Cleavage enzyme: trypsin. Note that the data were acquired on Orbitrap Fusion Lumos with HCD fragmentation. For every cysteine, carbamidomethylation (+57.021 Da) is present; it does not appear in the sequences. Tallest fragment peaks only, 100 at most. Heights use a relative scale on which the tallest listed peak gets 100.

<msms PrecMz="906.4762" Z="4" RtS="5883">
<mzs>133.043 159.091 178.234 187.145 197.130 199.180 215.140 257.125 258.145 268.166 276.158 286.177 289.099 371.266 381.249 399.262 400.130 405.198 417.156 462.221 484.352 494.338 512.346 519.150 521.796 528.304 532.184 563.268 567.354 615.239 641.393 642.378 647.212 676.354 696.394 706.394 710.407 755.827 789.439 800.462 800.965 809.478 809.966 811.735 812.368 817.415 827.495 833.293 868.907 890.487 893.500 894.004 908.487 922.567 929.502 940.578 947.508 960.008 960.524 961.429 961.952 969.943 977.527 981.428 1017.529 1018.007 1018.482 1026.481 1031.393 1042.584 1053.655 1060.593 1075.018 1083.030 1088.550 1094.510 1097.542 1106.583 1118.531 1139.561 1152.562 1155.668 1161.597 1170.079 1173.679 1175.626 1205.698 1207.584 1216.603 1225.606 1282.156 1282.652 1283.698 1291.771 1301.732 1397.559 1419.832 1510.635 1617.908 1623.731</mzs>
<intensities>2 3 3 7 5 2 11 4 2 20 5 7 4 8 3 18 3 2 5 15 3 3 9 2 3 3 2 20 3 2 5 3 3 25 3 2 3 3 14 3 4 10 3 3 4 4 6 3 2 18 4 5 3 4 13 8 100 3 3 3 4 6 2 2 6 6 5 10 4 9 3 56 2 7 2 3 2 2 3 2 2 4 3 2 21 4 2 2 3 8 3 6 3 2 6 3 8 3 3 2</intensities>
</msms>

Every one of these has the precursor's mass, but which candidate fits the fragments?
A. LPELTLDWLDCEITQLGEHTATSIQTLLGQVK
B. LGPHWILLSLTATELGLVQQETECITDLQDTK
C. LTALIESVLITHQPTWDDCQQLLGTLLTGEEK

Option: C; peptide: LTALIESVLITHQPTWDDCQQLLGTLLTGEEK. Matched b and y ions stand at 0 for A, 1 for B and 30 for C.

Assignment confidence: 99%
Peak annotations: 947.508 [y9], 1060.593 [y10], 676.354 [y6], 1173.679 [y11], 268.166 [b3-18], 563.268 [y5], 399.262 [b4], 890.487 [y8], 462.221 [y4], 789.439 [y7], 929.502 [y9-18], 215.140 [b2], 809.478 [b15^2], 512.346 [b5], 1042.584 [y10-18], 940.578 [b9], 371.266 [a4], 1225.606 [b21^2], 1419.832 [b13], 286.177 [b3], 187.145 [a2], 827.495 [b8], 1301.732 [y12], 1017.529 [b18^2], 1282.652 [b22^2 13C], 197.130 [b2-18], 641.393 [b6], 894.004 [b16-17^2], 276.158 [y2], 417.156 [internal CQQ], 257.125 [internal QQ], 922.567 [b9-18], 289.099 [internal CQ], 1155.668 [y11-18], 893.500 [b16-18^2], 800.965 [b15-17^2], 1161.597 [b20^2], 484.352 [a5], 800.462 [b15-18^2], 710.407 [b13^2], 960.008 [b17^2], 494.338 [b5-18], 1216.603 [b21-18^2], 521.796 [y10-18^2], 1617.908 [b15], 1282.156 [b22^2], 159.091 [imm W], 1053.655 [b10], 381.249 [b4-18], 133.043 [imm C(cam)], 519.150 [internal DDCQ], 1088.550 [b19-18^2], 615.239 [internal PTWDD], 1097.542 [b19^2], 532.184 [internal DCQQ], 258.145 [y2-18], 1291.771 [b12], 1152.562 [b20-18^2], 706.394 [y13-18^2], 405.198 [y3]